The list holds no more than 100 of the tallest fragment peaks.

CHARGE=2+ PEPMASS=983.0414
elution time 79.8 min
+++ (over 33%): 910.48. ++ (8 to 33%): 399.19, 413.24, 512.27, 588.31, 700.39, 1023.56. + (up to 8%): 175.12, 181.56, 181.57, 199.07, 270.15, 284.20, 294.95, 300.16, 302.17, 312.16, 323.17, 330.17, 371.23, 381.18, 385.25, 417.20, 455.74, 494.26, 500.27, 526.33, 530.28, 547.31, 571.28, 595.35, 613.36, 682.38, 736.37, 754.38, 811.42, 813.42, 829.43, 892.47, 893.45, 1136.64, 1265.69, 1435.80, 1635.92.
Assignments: 175.12 is y1 | 199.07 is b2-H2O | 284.20 is internal-LK[Acetyl] | 300.16 is internal-K[Acetyl]E | 302.17 is a3 | 312.16 is b3-H2O | 323.17 is internal-PPQ | 330.17 is b3 | 371.23 is internal-SLK[Acetyl] | 399.19 is b4-H2O | 413.24 is internal-LK[Acetyl]E | 417.20 is b4 | 455.74 is y8^2+ | 500.27 is internal-SLK[Acetyl]E | 526.33 is internal-LK[Acetyl]EI | 530.28 is b5 | 571.28 is y5-NH3 | 588.31 is y5 | 682.38 is b6-H2O | 700.39 is b6 | 811.42 is b7-H2O | 813.42 is y7 | 829.43 is b7 | 892.47 is y8-H2O | 893.45 is y8-NH3 | 910.48 is y8 | 1023.56 is y9 | 1136.64 is y10 | 1265.69 is y11 | 1435.80 is y12 | 1635.92 is y14
Candidate peptides:
* [Acetyl]-SSISLK[Acetyl]EIIPPQPSTQR (prob. 99%)
Modifications: acetylation on the N-terminus and acetylation on K6 | Chemical formula: C86H145N23O29 | Theoretical neutral mass: 1964.0579 Da | Precursor mass error: +5.3 ppm | Matched intensity: 85% | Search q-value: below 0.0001

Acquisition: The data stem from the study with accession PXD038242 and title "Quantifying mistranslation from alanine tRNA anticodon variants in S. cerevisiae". Sampled organism(s): Saccharomyces cerevisiae. Recorded for this sample: material: cells; medium: medium lacking leucine and uracil. Digestion was done with trypsin. MS2 spectra: HCD, acquired on Orbitrap Eclipse.